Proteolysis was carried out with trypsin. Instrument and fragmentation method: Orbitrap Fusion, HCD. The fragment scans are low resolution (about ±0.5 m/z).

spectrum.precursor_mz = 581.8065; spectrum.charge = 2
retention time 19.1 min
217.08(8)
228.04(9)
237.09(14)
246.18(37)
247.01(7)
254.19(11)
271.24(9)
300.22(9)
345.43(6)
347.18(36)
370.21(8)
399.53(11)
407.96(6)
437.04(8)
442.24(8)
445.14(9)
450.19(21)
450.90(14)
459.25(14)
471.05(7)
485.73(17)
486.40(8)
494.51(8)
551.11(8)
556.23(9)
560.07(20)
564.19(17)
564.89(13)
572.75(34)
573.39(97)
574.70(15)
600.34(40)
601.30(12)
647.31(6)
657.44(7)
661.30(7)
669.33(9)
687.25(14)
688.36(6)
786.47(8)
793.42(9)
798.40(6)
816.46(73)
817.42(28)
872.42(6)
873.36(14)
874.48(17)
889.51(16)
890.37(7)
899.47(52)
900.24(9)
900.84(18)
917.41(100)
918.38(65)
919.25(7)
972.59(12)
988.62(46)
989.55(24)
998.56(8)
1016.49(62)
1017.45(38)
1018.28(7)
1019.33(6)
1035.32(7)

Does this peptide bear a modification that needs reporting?
Nope.

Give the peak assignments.
mz,ion
246.18,y2
347.18,y3
793.42,y7
271.24,b2
370.21,b3
600.34,b5
687.25,b6
816.46,b7
917.41,b8
1016.49,b9
874.48,y8-H2O
254.19,b2-NH3
669.33,b6-H2O
798.40,b7-H2O
899.47,b8-H2O
998.56,b9-H2O
459.25,y4-NH3 or b8^2
572.75,parent-H2O^2
601.30,b5+i
688.36,b6+i
817.42,b7+i
918.38,b8+i
1017.45,b9+i

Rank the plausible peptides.
NRVTESETVK
Chance of being right: 0.99
Not ruled out: n/a

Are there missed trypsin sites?
The number of missed sites is 1: after R2.

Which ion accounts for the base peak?
That's b8 at m/z 917.41, in other words the first 8 residues (NRVTESET), charge 1+.

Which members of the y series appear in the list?
y2, y3 and y7.

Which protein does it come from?
SNW/SKI-interacting protein (SKIP, O80653), residues 28 to 37; number of other genes with the same peptide: 2.